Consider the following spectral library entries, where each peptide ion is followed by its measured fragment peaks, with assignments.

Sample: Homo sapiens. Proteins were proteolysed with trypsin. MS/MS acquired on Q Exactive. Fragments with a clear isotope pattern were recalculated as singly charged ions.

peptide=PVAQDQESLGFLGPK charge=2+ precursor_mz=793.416
120.082 53 [immonium F]
125.061 11
129.067 9
129.103 71 [y1-H2O]
130.066 20
130.087 20 [y1-NH3]
133.087 8
136.077 52
140.144 12
141.056 12
141.103 14
143.119 19
147.078 9
147.114 29 [y1]
155.071 38
155.083 8
156.077 10
157.135 10
158.094 10
159.093 35
169.135 84 [a2]
171.114 11
171.151 8
173.130 30
174.161 30
175.120 53
178.054 38
183.078 8
183.115 15
185.130 10
185.166 18
186.089 12
187.073 8
197.130 61 [b2]
200.104 18
200.142 11
201.125 97
209.105 8
210.027 21
211.145 10
213.090 8
213.161 11
215.141 13
223.110 9
226.156 9 [y2-H2O]
228.136 21
229.119 21
242.151 22
243.135 10
244.094 12
244.167 21 [y2]
246.159 8
268.168 16 [b3]
286.141 30
299.174 11 [int(VAQ)]
301.189 34 [y3]
313.189 12
334.215 14
337.128 8
337.166 10
356.197 25
357.178 10
386.729 11
414.274 19 [y4]
420.226 9
464.772 9
479.213 53
511.258 10 [b5]
522.312 8
533.313 9
535.249 9
539.215 19
540.218 47
560.282 37
584.272 35
585.275 100
604.351 8
618.367 31 [y6]
635.398 9
642.327 9
642.428 9
648.332 9
654.252 8
659.352 20
688.440 8
689.319 11
713.375 84
714.338 13
729.384 27
760.360 29
772.448 16
818.482 17 [y8]
873.449 19
947.525 13 [y9]
986.532 14
1058.560 8 [y10-NH3]
1075.583 12 [y10]
1190.605 19 [y11]
1389.708 27 [y13]
1472.710 16
Confidence: very high, 99%

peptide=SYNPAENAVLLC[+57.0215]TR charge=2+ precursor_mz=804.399
120.082 59
129.067 10
129.103 40
130.066 10
130.087 9
132.078 21
136.077 53 [immonium Y]
138.056 10
140.144 6
141.103 17
147.114 20
155.071 12
158.094 12 [y1-NH3]
159.079 6
159.093 28
160.044 8
169.098 21
169.135 7
171.078 9
173.130 9
174.161 7
175.120 53 [y1]
178.054 54
183.150 6
185.094 8
186.089 6
197.130 9
198.089 13
199.073 6
201.125 10
203.122 9
210.027 39
212.105 13
216.100 14
221.130 6
223.109 64 [a2]
225.100 7
226.084 17
226.120 6
233.131 6
243.110 14
244.094 6
244.168 7
249.101 6
251.104 22 [b2]
260.199 8
267.112 14
276.104 10
278.116 9
288.206 9
298.141 15 [int(PAE)]
315.132 6 [int(AEN)]
320.138 6
338.148 8
345.158 9
358.138 6
402.248 6
412.185 9 [int(NPAE)]
416.265 7
419.172 6 [y3-NH3]
429.178 17
436.199 21 [y3]
447.191 15
483.219 8 [int(PAENA)]
509.311 6
547.320 7
549.285 23 [y4]
560.288 6
579.328 10
628.344 13
662.370 45 [y5]
685.363 7
729.394 30
742.391 37
761.438 39 [y6]
786.393 6
832.481 26 [y7]
841.473 7
844.419 13
862.471 8
863.475 9
915.461 37
938.480 6
946.520 60 [y8]
955.506 19
961.533 11
962.534 14
1014.532 21
1038.547 20
1057.553 12 [y9-H2O]
1060.608 14
1075.562 53 [y9]
1145.578 13
1146.603 30 [y10]
1185.612 15
1243.656 100 [y11]
1246.619 10
1260.706 6
1300.647 17
1357.677 7
Confidence: very high, 99%